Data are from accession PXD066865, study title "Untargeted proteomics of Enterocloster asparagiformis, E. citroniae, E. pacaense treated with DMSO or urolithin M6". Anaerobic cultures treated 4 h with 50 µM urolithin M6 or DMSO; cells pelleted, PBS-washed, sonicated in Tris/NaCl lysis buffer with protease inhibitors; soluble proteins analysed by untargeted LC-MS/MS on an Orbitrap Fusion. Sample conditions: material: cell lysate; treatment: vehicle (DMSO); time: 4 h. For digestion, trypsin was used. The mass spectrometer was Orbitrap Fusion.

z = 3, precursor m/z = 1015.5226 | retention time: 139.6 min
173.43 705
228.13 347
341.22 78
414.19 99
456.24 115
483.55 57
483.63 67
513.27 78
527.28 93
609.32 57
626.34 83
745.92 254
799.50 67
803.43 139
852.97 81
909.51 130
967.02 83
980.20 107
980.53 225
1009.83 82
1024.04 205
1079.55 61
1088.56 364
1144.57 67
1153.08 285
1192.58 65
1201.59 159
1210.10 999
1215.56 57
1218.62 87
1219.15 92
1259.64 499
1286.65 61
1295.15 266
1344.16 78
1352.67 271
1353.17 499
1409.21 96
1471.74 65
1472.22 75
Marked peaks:
799.50  y7
745.92  y13²⁺
803.43  y14²⁺ +D
852.97  y15²⁺ +V
909.51  y16²⁺ +L
967.02  y17²⁺ +D
1024.04  y18²⁺ +N
1088.56  y19²⁺ +E
1153.08  y20²⁺ +E
1210.10  y21²⁺ +N
1259.64  y22²⁺ +V
1295.15  y23²⁺ +A
1352.67  y24²⁺ +D
1409.21  y25²⁺ +L
228.13  b2 +LN
341.22  b3 +L
456.24  b4 +D
527.28  b5 +A
626.34  b6 +V
1079.55  y19-H2O²⁺
1144.57  y20-NH3²⁺
1201.59  y21-NH3²⁺
1286.65  y23-NH3²⁺
1344.16  y24-NH3²⁺
609.32  b6-NH3
1009.83  p-NH3³⁺
414.19  int. NLDA
1353.17  y24²⁺ isotope
Candidate sequences:
- LNLDAVNEENDLVDSGLRYDLTLPLSR, 99%
Modifications: none
Intensity explained: 77%
Bonds covered: 14 of 26
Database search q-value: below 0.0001
Protein: Histidine--tRNA ligase (CLOSTASPAR_00658, C0CUG8)
Organism: [Clostridium] asparagiforme
Stretches of unproven order: L1-N2, S15-D20, L21-R27